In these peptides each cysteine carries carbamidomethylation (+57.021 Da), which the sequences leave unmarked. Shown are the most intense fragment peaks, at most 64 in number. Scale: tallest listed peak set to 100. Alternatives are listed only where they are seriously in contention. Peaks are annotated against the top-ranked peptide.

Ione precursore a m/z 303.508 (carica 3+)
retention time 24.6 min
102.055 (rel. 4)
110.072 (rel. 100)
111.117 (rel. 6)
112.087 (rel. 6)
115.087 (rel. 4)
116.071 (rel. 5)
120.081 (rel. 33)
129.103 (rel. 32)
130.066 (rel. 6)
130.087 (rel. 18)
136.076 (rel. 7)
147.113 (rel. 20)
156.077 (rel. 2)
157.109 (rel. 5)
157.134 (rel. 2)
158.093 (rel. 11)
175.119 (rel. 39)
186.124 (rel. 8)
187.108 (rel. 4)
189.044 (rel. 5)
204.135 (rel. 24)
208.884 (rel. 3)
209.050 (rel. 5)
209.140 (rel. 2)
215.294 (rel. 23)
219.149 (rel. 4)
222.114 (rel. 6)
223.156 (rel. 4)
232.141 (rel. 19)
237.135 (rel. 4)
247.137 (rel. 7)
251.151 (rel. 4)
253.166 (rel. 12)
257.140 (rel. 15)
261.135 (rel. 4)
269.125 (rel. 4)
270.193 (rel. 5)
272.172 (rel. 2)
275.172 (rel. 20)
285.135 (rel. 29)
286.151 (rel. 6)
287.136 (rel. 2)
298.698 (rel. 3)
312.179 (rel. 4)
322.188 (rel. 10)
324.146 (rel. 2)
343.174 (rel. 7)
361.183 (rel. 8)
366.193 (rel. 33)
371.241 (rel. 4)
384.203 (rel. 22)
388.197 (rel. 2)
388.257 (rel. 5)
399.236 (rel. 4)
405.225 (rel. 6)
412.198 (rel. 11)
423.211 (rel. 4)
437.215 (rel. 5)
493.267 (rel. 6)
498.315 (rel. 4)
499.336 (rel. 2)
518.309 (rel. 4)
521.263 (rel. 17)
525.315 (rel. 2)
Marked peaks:
ion	m/z
y1+ +K	147.113
y2+ +G	204.135
y3+ +A	275.172
y4+ +L	388.257
y5+ +H	525.315
b2+ +HF	285.135
b3+ +V	384.203
b4+ +H	521.263
b4++	261.135
y1-H2O+	129.103
y1-NH3+	130.087
y2-H2O+	186.124
y2-NH3+	187.108
b3-H2O+	366.193
a2+	257.140
a4+	493.267
VH-CO internal	209.140
HL-CO internal	223.156
VH internal	237.135
HL internal	251.151
HLA internal	322.188
imm(H)	110.072
imm(F)	120.081
Potential peptides:
- HFVHLAGK (99%)
Elemental formula: C43H65N13O9; Calculated monoisotopic mass: 907.5028 Da; Share of listed intensity explained: 61%; Cleavages seen: 6 of 7; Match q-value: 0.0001; Protein: Glucocorticoid modulatory element-binding protein 1 (GMEB1, Q9Y692); Protein positions: 132-139; Organism: Homo sapiens; Measured neutral mass: 907.502 Da; Order taken from the database: H1-F2

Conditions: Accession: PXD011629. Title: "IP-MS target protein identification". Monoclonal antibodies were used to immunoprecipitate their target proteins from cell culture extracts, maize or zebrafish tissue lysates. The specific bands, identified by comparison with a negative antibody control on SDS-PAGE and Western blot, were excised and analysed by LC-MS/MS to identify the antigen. The sample: material: SDS-PAGE gel band of immunoprecipitate; treatment: immunoprecipitation with monoclonal antibody; extract: antibody pull-down, in-gel digest. Peptides were produced with trypsin as the protease. The peptide ions were fragmented by HCD.